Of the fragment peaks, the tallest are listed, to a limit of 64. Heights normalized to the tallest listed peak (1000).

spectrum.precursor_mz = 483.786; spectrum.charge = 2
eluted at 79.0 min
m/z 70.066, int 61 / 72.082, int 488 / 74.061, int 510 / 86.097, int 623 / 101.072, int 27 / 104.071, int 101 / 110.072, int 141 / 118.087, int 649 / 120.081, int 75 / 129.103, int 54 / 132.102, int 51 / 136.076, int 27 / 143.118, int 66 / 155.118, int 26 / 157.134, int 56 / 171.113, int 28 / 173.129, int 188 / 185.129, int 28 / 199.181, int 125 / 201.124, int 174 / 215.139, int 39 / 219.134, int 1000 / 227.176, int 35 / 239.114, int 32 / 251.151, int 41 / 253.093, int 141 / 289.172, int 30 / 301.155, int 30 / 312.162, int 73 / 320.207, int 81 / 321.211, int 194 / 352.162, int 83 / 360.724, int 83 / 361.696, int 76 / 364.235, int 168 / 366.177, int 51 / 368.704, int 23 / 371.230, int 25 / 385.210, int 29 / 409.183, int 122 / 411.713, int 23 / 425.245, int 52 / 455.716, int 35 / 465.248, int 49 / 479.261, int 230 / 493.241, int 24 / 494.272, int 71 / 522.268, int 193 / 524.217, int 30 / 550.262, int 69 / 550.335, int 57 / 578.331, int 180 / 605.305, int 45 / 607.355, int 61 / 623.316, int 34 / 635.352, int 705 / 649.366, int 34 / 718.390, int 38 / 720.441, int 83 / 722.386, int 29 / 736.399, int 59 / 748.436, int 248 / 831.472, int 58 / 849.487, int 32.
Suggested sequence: IIHDVGITV
ID confidence: 0.99
Formula: C44H75N11O13 | Matched intensity: 77% | Cleavages seen: 7 of 8 | Species: Homo sapiens | Precursor neutral mass: 965.557 Da | Order not shown by the fragments: none
Fragment matches: 72.082 = imm V; 74.061 = imm T; 86.097 = imm L/I; 110.072 = imm H; 118.087 = y1; 143.118 = int. GI-CO; 171.113 = int. GI; 199.181 = a2; 201.124 = y2-H2O; 215.139 = int. IT; 219.134 = y2; 227.176 = b2; 251.151 = int. IH; 253.093 = int. HD; 352.162 = int. HDV; 361.696 = y7-H2O++; 364.235 = b3; 366.177 = int. IHD; 371.230 = y4-H2O; 385.210 = int. DVGI; 409.183 = int. HDVG; 425.245 = b8++; 465.248 = int. IHDV; 479.261 = b4; 550.335 = a5; 578.331 = b5; 607.355 = a6; 635.352 = b6; 720.441 = a7; 722.386 = y7-H2O; 748.436 = b7; 831.472 = b8-H2O; 849.487 = b8

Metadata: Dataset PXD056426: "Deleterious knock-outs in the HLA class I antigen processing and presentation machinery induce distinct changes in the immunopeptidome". Origin (species): Homo sapiens. Experimental condition: strain: HAP1; material: cultured cells; extract: HLA class I immunopeptides (W6/32 immunoprecipitation). Peptides analyzed as is, no protease digest. Data were collected with HCD fragmentation on Q Exactive HF.